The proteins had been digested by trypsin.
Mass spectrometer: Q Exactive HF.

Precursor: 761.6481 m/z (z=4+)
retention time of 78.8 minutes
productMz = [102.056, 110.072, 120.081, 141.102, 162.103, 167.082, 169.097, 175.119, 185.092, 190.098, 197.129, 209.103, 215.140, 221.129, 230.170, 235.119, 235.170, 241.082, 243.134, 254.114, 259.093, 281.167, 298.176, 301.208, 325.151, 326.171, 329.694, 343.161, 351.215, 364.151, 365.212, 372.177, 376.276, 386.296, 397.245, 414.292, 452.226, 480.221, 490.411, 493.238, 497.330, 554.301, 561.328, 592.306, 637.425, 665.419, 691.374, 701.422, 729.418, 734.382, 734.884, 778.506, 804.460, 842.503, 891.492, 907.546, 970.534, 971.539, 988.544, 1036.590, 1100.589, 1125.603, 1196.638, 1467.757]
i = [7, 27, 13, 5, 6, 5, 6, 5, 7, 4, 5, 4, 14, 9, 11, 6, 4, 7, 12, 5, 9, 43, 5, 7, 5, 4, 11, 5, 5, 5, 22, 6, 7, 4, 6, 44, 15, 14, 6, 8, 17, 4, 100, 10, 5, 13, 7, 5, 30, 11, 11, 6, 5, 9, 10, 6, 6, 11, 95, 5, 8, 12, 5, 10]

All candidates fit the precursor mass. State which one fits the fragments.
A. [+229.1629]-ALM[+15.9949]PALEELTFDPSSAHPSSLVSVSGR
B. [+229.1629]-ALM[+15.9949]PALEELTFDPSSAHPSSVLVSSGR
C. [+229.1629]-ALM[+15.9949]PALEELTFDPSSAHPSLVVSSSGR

C - [+229.1629]-ALM[+15.9949]PALEELTFDPSSAHPSLVVSSSGR.

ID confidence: firm
Fragment assignments: y1+ at 175.12; y5+ at 493.24; y6+ at 592.31; y7+ at 691.37; y8+ at 804.46; y9+ at 891.49; y10+ at 988.54; y11+ at 1125.60; y12+ at 1196.64; y15+ at 1467.76; y15++ at 734.38; b1+ at 301.21; b2+ at 414.29; b3+ at 561.33; b5+ at 729.42; b6+ at 842.50; b7+ at 971.54; b8+ at 1100.59; y10-H2O+ at 970.53; y11-H2O++ at 554.30; b3-CH4SO+ at 497.33; b5-CH4SO+ at 665.42; b6-CH4SO+ at 778.51; b7-CH4SO+ at 907.55; b8-CH4SO+ at 1036.59; a2+ at 386.30; a5+ at 701.42; internal PA-CO at 141.10; internal PS-H2O at 167.08; internal PA at 169.10; internal PS at 185.09; internal LT-H2O at 197.13; internal AH at 209.10; internal LT at 215.14; internal HP at 235.12; internal EE-H2O at 241.08; internal LE at 243.13; internal EE at 259.09; internal PSL at 298.18; internal PSSA at 343.16; internal TFD at 364.15; internal LEE at 372.18; internal PSLV at 397.25; internal PSSAH at 480.22; imm E at 102.06; imm H at 110.07; imm F at 120.08; cleaved tag at 230.17; y15++ iso1 at 734.88